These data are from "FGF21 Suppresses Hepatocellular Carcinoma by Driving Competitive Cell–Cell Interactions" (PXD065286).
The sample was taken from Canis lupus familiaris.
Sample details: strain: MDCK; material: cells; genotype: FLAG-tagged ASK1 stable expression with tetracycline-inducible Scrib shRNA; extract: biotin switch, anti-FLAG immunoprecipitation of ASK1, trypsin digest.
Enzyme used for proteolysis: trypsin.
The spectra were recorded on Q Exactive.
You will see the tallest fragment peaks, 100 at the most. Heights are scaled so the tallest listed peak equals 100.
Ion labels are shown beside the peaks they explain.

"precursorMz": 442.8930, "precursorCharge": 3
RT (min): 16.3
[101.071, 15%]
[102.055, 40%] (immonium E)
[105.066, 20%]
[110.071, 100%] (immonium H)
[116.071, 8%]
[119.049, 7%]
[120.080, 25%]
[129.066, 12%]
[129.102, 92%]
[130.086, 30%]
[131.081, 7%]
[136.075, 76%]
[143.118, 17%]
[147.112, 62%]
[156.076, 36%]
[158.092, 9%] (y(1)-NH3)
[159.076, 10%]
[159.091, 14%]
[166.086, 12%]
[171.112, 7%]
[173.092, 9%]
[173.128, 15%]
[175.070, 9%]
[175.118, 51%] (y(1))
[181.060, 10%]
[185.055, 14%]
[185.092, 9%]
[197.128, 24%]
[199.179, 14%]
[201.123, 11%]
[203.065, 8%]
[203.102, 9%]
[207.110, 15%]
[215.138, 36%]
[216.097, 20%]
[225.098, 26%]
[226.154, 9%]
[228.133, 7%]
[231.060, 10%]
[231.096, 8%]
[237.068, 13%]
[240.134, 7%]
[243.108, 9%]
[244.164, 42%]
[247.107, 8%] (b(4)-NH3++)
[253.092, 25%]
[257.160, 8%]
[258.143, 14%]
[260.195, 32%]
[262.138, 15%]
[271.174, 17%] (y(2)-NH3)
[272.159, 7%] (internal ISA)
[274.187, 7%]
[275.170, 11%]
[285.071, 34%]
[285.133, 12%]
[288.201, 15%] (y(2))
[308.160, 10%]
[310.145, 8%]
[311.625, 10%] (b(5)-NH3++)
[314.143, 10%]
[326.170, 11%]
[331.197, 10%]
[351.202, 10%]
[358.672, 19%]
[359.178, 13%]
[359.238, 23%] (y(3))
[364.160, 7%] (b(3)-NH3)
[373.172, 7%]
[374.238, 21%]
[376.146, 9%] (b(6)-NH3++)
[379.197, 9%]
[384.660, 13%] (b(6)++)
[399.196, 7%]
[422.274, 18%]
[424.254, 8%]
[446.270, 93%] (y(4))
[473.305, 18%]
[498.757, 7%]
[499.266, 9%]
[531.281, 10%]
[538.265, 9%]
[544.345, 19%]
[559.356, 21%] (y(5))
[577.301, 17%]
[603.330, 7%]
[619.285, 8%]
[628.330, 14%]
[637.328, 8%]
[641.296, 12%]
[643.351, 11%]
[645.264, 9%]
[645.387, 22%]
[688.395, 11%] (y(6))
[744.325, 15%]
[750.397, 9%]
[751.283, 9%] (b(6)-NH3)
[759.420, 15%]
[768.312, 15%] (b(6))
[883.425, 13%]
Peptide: KN(+0.98)HEEEISALR, probability 95%
Monoisotopic mass: 1325.6575 Da
Precursor error: -0.3 ppm
Source protein: Keratin, type I cytoskeletal 19 (KRT14, A0A8I3NXE8)
Protein positions: 310-320
Species: Canis lupus
Order not fixed by the main ion series: K1-E5